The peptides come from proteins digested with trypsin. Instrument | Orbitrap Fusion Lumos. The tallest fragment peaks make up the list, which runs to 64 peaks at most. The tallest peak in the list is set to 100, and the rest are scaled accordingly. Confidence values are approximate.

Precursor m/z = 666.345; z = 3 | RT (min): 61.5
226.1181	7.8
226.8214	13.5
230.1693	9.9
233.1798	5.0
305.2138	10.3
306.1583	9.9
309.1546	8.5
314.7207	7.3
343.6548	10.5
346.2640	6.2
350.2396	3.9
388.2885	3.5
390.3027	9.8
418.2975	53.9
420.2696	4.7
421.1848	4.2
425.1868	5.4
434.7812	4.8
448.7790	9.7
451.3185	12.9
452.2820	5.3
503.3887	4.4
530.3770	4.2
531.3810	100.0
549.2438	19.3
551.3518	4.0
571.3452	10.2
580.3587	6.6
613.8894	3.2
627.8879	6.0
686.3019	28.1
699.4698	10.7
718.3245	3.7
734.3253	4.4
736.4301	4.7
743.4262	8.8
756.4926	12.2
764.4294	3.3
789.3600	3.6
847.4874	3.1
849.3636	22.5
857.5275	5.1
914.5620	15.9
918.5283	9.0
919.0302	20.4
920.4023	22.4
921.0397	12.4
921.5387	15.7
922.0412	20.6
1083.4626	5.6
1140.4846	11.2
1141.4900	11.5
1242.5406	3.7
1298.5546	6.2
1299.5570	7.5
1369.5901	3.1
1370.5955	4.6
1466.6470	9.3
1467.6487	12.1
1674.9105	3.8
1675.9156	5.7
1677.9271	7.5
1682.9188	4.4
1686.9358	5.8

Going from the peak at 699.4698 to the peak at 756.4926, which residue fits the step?
The spacing comes out at 57.0228. That corresponds to glycine (G), residue mass 57.0215.

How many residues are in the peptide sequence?
Residue count: 15.

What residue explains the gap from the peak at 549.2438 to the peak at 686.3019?
A gap of 137.0581 fits histidine (H), residue mass 137.0589.

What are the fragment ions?
306.1583: y2
421.1848: y3
549.2438: y4
686.3019: y5
343.6548: y5 2+
849.3636: y6
425.1868: y6 2+
920.4023: y7
1083.4626: y8
1140.4846: y9
1298.5546: y11
1369.5901: y12
1466.6470: y13
418.2975: b1
531.3810: b2
699.4698: b4
756.4926: b5
914.5620: b7
390.3027: a1
503.3887: a2
226.1181: int PAG
305.2138: tag ion
1141.4900: y9 13C
1299.5570: y11 13C
1370.5955: y12 13C
1467.6487: y13 13C

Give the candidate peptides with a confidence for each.
(+304.21)-LIPAGTGYAYHQDRM
Probability: 0.99